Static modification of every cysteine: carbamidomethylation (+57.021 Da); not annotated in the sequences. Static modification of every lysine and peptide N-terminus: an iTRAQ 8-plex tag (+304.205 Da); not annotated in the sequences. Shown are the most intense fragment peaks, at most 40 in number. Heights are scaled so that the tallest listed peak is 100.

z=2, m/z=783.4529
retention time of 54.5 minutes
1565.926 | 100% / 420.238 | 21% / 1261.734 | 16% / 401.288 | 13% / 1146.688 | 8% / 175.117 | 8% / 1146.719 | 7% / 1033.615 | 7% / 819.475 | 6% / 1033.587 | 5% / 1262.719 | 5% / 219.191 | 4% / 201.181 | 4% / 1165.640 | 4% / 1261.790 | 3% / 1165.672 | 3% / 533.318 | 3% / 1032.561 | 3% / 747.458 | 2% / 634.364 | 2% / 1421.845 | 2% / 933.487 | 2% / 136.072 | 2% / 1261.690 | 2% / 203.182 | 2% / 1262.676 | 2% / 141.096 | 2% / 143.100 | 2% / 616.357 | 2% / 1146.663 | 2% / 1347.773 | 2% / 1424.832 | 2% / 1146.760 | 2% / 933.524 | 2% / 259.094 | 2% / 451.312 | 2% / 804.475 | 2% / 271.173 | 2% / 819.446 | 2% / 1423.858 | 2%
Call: DITLGFVDLLR [high]
Molecular formula: C65[13C]7H120N17[15N]O20 | Theoretical neutral mass: 1564.9131 Da | Precursor mass error: -14.0 ppm | Backbone bonds with an ion: 7 of 10 | Measured neutral mass: 1564.891 Da | Residues whose order the peaks leave open: F6-D8
Peak assignments:
1565.926 | 100% = prec / 420.238 | 21% = b1 / 1261.734 | 16% = unknown / 401.288 | 13% = y3 / 1146.688 | 8% = y10 / 175.117 | 8% = y1 / 1146.719 | 7% = unknown / 1033.615 | 7% = y9 / 819.475 | 6% = y7 / 1033.587 | 5% = unknown / 1262.719 | 5% = unknown / 219.191 | 4% = unknown / 201.181 | 4% = unknown / 1165.640 | 4% = b8 / 1261.790 | 3% = unknown / 1165.672 | 3% = unknown / 533.318 | 3% = b2 / 1032.561 | 3% = unknown / 747.458 | 2% = b4 / 634.364 | 2% = b3 / 1421.845 | 2% = unknown / 933.487 | 2% = unknown / 136.072 | 2% = unknown / 1261.690 | 2% = unknown / 203.182 | 2% = unknown / 1262.676 | 2% = unknown / 141.096 | 2% = unknown / 143.100 | 2% = unknown / 616.357 | 2% = b3-H2O / 1146.663 | 2% = unknown / 1347.773 | 2% = unknown / 1424.832 | 2% = unknown / 1146.760 | 2% = unknown / 933.524 | 2% = b6-H2O / 259.094 | 2% = unknown / 451.312 | 2% = unknown / 804.475 | 2% = b5 / 271.173 | 2% = y2-NH3 / 819.446 | 2% = unknown / 1423.858 | 2% = unknown

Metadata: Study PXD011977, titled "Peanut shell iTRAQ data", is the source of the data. Species: Arachis hypogaea. The sample: run type: fraction series; material: shell; extract: high-pH reversed-phase peptide fraction; itraq channels: mixed treatment conditions. Enzyme used for proteolysis: trypsin. Instrument used: TripleTOF 5600.